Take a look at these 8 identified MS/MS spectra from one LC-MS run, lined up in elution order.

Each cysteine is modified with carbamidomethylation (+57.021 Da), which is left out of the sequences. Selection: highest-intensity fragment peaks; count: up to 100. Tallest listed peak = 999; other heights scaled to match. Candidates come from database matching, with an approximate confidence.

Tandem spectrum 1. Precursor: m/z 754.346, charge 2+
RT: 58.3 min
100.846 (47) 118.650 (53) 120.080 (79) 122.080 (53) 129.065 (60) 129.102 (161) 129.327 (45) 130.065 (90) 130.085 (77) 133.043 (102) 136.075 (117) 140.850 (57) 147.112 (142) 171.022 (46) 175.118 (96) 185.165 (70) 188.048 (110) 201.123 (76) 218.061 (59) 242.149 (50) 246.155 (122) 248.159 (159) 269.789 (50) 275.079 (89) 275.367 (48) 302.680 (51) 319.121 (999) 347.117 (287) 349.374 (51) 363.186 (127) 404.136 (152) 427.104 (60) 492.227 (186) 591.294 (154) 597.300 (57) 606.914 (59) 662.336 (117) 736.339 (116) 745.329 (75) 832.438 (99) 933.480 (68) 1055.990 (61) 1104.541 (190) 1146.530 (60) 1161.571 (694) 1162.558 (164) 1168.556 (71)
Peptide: CWGGGGTGLAVEDTK, near certain, 99%
Interpreted peaks:
129.102,y1-H2O
130.085,y1-NH3
133.043,a1
147.112,y1
242.149,int GLA
248.159,y2
319.121,a2
347.117,b2
363.186,y3
404.136,b3
492.227,y4
591.294,y5
662.336,y6
832.438,y8
933.480,y9
1104.541,y12
1161.571,y13

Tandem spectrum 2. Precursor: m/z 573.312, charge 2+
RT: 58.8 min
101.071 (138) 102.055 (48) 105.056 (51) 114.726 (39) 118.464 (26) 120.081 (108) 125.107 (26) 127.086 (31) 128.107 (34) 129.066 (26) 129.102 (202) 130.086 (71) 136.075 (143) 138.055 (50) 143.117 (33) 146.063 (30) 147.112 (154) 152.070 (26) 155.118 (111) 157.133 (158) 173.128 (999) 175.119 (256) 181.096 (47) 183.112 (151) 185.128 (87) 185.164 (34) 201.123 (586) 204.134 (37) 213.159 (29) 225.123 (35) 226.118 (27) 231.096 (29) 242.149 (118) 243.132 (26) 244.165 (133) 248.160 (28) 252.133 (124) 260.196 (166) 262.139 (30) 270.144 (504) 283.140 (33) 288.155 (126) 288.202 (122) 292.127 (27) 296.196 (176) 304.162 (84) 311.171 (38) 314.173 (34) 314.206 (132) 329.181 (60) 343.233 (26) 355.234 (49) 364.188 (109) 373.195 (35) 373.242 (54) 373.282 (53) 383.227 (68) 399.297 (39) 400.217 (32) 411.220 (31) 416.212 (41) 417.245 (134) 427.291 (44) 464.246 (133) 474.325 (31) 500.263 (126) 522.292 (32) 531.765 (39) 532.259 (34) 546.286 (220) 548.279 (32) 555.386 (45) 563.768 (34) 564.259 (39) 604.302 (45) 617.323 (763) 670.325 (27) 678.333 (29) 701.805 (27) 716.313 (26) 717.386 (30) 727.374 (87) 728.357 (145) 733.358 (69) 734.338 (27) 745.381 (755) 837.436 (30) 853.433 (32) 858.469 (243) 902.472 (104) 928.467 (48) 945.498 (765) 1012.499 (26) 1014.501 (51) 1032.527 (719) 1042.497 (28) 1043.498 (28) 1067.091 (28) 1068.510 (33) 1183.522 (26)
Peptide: ISSLQAELER, near certain, 99%
Interpreted peaks:
101.071,Imm-Q
102.055,Imm-E
173.128,a2
175.119,y1
183.112,b2-H2O
201.123,b2
225.123,int EL-H2O
242.149,int LQ
243.132,int EL
270.144,b3-H2O
288.155,b3
304.162,y2
311.171,int SLQ-H2O
314.173,int AEL
329.181,int SLQ
364.188,y6-H2O++
373.195,y6++
383.227,b4-H2O
400.217,y3-NH3
416.212,int SSLQ
417.245,y3
464.246,y8-H2O++
546.286,y4
617.323,y5
727.374,y6-H2O
728.357,y6-NH3
745.381,y6
858.469,y7
928.467,y8-NH3
945.498,y8
1032.527,y9

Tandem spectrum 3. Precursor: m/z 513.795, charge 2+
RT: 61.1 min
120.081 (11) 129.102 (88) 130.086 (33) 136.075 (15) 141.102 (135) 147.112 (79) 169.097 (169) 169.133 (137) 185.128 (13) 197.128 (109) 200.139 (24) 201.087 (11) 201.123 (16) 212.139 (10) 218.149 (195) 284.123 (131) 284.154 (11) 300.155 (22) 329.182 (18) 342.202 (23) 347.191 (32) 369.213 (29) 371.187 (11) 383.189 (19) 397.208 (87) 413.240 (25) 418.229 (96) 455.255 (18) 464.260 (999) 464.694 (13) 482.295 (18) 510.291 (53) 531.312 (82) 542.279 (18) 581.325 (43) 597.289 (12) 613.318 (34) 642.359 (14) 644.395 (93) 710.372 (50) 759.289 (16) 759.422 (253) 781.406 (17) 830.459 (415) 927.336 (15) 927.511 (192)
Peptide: VPADLLAEAK, near certain, 99%
Interpreted peaks:
129.102,y1-H2O
130.086,y1-NH3
141.102,int PA-CO
147.112,y1
169.097,int PA
169.133,a2
185.128,int LA
197.128,b2
200.139,y2-H2O
201.087,int AE
201.123,y2-NH3
218.149,y2
284.123,int PAD
300.155,int ADL
329.182,y3-H2O
342.202,int DLL
347.191,y3
383.189,b4
397.208,int PADL
413.240,int ADLL
418.229,y4
455.255,y9-H2O++
464.260,y9++
510.291,int PADLL
531.312,y5
581.325,int PADLLA
644.395,y6
759.422,y7
830.459,y8
927.511,y9

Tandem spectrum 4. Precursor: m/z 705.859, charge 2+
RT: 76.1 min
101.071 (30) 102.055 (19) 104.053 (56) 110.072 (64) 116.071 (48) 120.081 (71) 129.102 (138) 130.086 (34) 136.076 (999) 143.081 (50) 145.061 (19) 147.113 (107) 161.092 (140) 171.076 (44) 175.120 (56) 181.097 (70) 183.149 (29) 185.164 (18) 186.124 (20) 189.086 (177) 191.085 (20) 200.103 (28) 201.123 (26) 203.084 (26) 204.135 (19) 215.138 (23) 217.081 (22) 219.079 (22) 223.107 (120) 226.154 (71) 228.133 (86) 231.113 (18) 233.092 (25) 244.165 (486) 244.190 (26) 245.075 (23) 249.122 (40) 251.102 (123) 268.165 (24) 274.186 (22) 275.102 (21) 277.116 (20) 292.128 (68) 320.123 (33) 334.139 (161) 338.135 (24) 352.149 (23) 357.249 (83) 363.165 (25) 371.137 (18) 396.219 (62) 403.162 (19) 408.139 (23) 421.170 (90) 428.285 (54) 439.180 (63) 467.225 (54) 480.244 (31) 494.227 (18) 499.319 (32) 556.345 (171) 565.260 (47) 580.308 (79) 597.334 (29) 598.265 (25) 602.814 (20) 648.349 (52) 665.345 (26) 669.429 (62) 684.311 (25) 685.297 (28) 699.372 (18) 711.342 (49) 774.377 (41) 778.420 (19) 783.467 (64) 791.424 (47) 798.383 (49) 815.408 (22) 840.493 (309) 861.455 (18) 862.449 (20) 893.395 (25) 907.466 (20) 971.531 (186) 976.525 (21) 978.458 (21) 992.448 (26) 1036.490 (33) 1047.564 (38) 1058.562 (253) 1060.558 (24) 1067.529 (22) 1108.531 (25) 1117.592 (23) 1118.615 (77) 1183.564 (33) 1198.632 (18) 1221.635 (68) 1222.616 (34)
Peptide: TSYSMGNLGAALPK picked at isotope +1, very likely, 90%
Interpreted peaks:
104.053,Imm-M
129.102,y1-H2O
130.086,y1-NH3
136.076,Imm-Y
143.081,int AA
147.113,y1
161.092,a2
171.076,b2-H2O
189.086,b2
191.085,int SM-CO
200.103,int GAA
219.079,int SM
223.107,int SY-CO
226.154,y2-H2O
228.133,int NL
233.092,int SY-H2O
244.165,y2
251.102,int SY
320.123,int SYS-H2O
334.139,b3-H2O
338.135,int SYS
352.149,b3
357.249,y3
421.170,b4-H2O
428.285,y4
439.180,b4
499.319,y5
556.345,y6
669.429,y7
783.467,y8
840.493,y9
971.531,y10
1058.562,y11
1221.635,y12

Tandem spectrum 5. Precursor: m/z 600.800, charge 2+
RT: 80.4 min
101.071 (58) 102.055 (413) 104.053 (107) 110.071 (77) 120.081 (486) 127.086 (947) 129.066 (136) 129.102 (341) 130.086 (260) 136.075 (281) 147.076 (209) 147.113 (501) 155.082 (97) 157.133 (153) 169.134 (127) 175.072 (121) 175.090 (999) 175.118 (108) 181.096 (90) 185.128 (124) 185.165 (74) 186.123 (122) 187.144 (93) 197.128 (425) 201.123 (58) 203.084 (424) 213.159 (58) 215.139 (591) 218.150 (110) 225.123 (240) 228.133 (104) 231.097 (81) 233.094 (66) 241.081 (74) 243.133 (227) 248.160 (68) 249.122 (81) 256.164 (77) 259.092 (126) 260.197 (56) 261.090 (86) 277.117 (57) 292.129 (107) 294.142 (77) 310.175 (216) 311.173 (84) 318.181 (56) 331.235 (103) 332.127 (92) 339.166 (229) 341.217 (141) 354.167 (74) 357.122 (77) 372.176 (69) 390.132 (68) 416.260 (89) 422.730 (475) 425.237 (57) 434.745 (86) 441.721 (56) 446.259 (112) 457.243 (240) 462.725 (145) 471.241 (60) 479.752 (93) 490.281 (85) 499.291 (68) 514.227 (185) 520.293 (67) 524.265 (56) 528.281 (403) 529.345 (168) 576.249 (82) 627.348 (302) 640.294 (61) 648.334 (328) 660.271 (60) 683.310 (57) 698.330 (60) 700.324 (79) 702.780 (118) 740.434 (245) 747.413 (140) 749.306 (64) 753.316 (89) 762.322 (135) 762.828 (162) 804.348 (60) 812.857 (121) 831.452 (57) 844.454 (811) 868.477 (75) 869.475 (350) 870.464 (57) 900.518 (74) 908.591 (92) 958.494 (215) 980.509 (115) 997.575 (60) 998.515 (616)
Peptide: AMEELVAFYK, near certain, 99%
Interpreted peaks:
102.055,Imm-E
104.053,Imm-M
120.081,Imm-F
129.102,y1-H2O
130.086,y1-NH3
136.075,Imm-Y
147.113,y1
175.090,a2
203.084,b2
310.175,y2
318.181,int VAF
332.127,b3
354.167,int EEL-H2O
372.176,int EEL
390.132,int MEE
457.243,y3
471.241,int EELV
528.281,y4
627.348,y5
740.434,y6
869.475,y7
980.509,y8-H2O
998.515,y8

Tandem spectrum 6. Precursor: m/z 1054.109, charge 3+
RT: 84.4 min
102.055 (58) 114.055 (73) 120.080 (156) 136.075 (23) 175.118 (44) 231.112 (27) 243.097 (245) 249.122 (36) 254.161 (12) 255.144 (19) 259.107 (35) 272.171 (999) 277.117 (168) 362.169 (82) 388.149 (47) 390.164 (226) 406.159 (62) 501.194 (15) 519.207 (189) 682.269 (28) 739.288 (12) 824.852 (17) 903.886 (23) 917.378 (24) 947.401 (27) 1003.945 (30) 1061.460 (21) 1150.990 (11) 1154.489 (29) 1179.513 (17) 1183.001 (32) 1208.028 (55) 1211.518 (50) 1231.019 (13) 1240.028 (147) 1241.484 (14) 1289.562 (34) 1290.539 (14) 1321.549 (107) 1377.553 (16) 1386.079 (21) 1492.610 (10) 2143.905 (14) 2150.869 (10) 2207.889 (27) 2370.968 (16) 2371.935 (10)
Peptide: (ac)-AEFEYGGGGEDLSGTRPFESDYM(ox)GYDPR, near certain, 99%
Interpreted peaks:
102.055,Imm-E
114.055,b1
120.080,Imm-F
136.075,Imm-Y
175.118,y1
243.097,b2
249.122,int EF-CO
254.161,y2-H2O
255.144,y2-NH3
259.107,int EF-H2O
272.171,y2
277.117,int EF
362.169,a3
388.149,int EFE-H2O
390.164,b3
406.159,int EFE
501.194,b4-H2O
519.207,b4
682.269,b5
739.288,b6
824.852,y13++
903.886,y15++
917.378,y7
947.401,y16++
1003.945,y17++
1061.460,y18++
1154.489,y20++
1179.513,y22-CH4SO++
1183.001,y21++
1208.028,y23-CH4SO++
1211.518,y22++
1231.019,y23-H2O++
1240.028,y23++
1289.562,y24-CH4SO++
1321.549,y24++
1386.079,y25++
1492.610,y12

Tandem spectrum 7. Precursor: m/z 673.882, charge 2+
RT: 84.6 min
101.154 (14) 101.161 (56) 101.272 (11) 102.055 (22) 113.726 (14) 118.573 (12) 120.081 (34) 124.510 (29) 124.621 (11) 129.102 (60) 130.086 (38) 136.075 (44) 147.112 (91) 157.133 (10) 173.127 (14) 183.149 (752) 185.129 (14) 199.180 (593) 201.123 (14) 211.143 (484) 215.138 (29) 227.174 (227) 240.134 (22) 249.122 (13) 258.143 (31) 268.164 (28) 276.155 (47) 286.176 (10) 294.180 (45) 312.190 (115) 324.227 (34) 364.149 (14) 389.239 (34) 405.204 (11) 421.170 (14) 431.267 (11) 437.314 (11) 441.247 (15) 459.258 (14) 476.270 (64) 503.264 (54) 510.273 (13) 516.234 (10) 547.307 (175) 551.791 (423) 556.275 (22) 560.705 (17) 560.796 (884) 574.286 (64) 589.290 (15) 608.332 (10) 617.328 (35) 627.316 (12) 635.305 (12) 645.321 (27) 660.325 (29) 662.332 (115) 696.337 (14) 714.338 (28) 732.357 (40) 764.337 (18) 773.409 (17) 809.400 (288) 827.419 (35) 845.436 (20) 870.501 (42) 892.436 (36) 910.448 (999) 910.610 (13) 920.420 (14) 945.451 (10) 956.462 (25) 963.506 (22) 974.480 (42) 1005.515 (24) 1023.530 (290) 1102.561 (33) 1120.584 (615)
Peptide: ILPLTFDASLEK, near certain, 99%
Interpreted peaks:
102.055,Imm-E
120.081,Imm-F
129.102,y1-H2O
130.086,y1-NH3
147.112,y1
173.127,int SL-CO
183.149,int LP-CO
199.180,a2
201.123,int SL
211.143,int LP
215.138,int LT
227.174,b2
249.122,int TF
258.143,y2-H2O
276.155,y2
294.180,int PLT-H2O
312.190,int PLT
324.227,b3
364.149,int TFD
389.239,y3
405.204,y7++
421.170,int FDAS
437.314,b4
459.258,int PLTF
476.270,y4
503.264,y9-H2O++
547.307,y5
551.791,y10-H2O++
560.796,y10++
574.286,int PLTFD
608.332,y11-H2O++
645.321,int PLTFDA
662.332,y6
809.400,y7
892.436,y8-H2O
910.448,y8
1005.515,y9-H2O
1023.530,y9
1120.584,y10

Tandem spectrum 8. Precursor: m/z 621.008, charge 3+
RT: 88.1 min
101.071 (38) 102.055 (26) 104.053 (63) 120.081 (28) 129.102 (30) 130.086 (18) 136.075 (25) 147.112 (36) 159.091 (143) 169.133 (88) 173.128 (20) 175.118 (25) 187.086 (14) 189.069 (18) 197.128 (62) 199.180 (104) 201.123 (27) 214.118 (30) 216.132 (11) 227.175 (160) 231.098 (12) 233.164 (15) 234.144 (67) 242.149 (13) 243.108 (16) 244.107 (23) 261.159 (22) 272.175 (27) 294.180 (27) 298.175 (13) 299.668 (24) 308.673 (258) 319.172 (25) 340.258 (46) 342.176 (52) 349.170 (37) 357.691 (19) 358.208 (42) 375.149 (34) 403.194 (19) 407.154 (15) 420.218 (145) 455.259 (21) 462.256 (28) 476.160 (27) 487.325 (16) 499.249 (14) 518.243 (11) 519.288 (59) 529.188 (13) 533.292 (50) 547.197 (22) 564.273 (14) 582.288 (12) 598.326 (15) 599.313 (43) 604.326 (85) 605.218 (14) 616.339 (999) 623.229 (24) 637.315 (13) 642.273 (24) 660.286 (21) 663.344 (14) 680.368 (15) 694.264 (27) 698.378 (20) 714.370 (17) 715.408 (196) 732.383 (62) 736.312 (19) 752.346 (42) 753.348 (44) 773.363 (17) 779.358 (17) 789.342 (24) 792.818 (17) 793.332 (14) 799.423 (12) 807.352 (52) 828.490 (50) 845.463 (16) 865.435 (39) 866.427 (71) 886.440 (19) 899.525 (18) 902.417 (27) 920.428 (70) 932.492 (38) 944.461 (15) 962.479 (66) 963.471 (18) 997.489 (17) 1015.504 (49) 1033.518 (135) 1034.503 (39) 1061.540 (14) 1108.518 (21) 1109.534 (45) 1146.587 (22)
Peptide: ILIFSGDTDAIVPVTGSR, near certain, 99%
Interpreted peaks:
120.081,Imm-F
169.133,int VP-CO
173.128,int VT-CO
175.118,y1
197.128,int VP
199.180,a2
201.123,int VT
227.175,b2
233.164,int IF-CO
261.159,int IF
298.175,int PVT
299.668,y6-H2O++
308.673,y6++
319.172,y3
340.258,b3
358.208,y7++
403.194,y4-NH3
407.154,int FSGD
420.218,y4
487.325,b4
519.288,y5
598.326,y6-H2O
599.313,y6-NH3
616.339,y6
698.378,y7-NH3
715.408,y7
828.490,y8
899.525,y9
944.461,b9-H2O
962.479,b9
1015.504,b10-H2O
1033.518,b10
Likely interfering peptide: VNQIGSVTESIQAALDSK (3+), giving y1 147.112, b2 214.118, y2 234.144, b3 342.176, y3 349.170, b4 455.259, y4 462.256, y5 533.292, y6 604.326, y7 732.383, b8 799.423, y10 1061.540

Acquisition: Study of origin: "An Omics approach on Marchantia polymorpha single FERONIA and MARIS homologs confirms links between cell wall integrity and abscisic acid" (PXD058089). The biological material was derived from Marchantia polymorpha. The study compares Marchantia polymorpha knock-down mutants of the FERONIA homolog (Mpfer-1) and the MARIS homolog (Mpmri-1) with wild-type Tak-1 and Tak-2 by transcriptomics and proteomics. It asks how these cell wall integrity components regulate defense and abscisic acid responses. Recorded for this sample: run type: fraction series; material: thallus with rhizoids; pooled conditions: Tak-1, Tak-2, Mpfer-1, Mpmri-1; extract: strong cation exchange fractionation; fraction: SCX fraction 6. The sample was digested using trypsin. Instrument used: Q Exactive Plus. Fragmentation used: HCD.